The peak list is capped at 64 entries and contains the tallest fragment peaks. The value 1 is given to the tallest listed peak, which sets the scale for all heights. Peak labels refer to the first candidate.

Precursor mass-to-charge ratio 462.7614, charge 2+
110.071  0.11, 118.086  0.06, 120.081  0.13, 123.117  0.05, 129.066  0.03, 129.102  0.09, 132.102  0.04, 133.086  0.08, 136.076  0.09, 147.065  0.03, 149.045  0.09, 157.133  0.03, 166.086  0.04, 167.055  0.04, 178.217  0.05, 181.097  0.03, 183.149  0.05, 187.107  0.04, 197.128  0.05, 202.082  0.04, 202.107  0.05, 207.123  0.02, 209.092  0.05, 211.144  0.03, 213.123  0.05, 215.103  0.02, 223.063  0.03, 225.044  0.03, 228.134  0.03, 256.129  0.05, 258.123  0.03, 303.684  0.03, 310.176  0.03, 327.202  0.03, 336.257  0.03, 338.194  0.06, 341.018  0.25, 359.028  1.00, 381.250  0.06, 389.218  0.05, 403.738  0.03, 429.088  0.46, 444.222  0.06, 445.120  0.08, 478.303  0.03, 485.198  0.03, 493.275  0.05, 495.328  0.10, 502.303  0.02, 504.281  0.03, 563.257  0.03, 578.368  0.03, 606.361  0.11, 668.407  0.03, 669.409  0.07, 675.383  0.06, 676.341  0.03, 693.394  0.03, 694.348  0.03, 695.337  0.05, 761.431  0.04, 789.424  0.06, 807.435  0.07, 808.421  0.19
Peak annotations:
118.086	y1
211.144	b2
381.250	b4
478.303	b5
606.361	b6
693.394	b7
807.435	b8
215.103	y2-NH3
675.383	b7-H2O
789.424	b8-H2O
183.149	a2
578.368	a6
Best match: IPLGPQSNV [0.90]
PTMs: none | Elemental formula: C41H69N11O13 | Theoretical neutral mass: 923.5076 Da | Backbone bonds with an ion: 6 of 8 | Protein: Probable ATP-dependent RNA helicase DDX41 (DDX41, Q9UJV9) | Location: 77-85

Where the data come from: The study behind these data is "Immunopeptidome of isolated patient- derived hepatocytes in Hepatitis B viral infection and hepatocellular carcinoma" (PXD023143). Source species: Homo sapiens. Sample conditions: extract: HLA-I bound peptides (immunoprecipitation). The analysis was done without digesting the sample with a protease. The peptide ions were fragmented by HCD; the mass spectrometer was Orbitrap Fusion Lumos.